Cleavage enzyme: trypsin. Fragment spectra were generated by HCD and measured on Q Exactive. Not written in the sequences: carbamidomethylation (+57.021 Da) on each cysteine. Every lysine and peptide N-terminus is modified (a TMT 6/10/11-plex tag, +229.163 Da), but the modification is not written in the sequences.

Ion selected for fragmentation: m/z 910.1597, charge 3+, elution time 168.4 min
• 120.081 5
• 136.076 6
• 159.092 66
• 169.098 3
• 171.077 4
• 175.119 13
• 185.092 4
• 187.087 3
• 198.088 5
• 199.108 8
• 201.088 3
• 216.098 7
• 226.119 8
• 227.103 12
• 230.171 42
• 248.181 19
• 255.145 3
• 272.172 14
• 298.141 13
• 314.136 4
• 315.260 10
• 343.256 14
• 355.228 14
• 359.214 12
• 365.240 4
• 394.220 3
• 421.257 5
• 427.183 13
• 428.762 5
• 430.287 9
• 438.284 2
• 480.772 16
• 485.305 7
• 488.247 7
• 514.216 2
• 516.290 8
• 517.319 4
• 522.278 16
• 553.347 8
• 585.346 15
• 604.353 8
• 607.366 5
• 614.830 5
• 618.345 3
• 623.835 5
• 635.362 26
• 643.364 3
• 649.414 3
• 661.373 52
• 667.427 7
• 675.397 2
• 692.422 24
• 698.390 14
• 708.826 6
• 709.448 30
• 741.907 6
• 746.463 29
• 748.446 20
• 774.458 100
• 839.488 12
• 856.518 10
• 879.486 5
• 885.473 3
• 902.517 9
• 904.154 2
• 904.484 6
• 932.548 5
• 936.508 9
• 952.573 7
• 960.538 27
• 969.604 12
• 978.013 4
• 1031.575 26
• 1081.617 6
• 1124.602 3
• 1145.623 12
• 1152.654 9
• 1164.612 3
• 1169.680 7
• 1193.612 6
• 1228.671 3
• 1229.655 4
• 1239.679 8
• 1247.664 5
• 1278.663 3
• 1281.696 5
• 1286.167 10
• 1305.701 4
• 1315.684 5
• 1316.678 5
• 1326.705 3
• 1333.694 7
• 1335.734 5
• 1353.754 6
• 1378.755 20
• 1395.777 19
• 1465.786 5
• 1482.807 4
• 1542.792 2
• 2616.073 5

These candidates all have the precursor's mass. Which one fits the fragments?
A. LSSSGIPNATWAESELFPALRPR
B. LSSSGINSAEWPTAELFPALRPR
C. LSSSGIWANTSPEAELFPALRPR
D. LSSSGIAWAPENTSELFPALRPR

Answer: C
The matched b and y ions number 16 for A, 18 for B, 26 for C and 17 for D.

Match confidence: firm, 99%
Marked peaks:
120.081 immonium F
159.092 immonium W
169.098 int. PA
175.119 y1
185.092 int. SP
198.088 int. NT-H2O
199.108 int. PE-CO
201.088 int. EA
216.098 int. NT
227.103 int. PE
230.171 intact tag
255.145 y2-NH3
272.172 y2
298.141 int. PEA
314.136 int. SPE
315.260 a1
343.256 b1
355.228 y6++
427.183 int. PEAE
428.762 y7++
430.287 b2
438.284 int. PALR
485.305 y8++
517.319 b3
585.346 y10++
604.353 b4
643.364 b5-H2O
661.373 b5
692.422 y6-NH3
698.390 y12++
709.448 y6
741.907 y13++
746.463 a6
774.458 b6
839.488 y7-NH3
856.518 y7
904.154 prec-H2O+++
904.484 prec-NH3+++
932.548 a7
952.573 y8-NH3
960.538 b7
969.604 y8
978.013 y17++
1031.575 b8
1081.617 y9-NH3
1145.623 b9
1152.654 y10-NH3
1169.680 y10
1193.612 y22++
1281.696 y11-NH3
1305.701 a11
1315.684 b11-H2O
1316.678 b11-NH3
1333.694 b11
1378.755 y12-NH3
1395.777 y12
1465.786 y13-NH3
1482.807 y13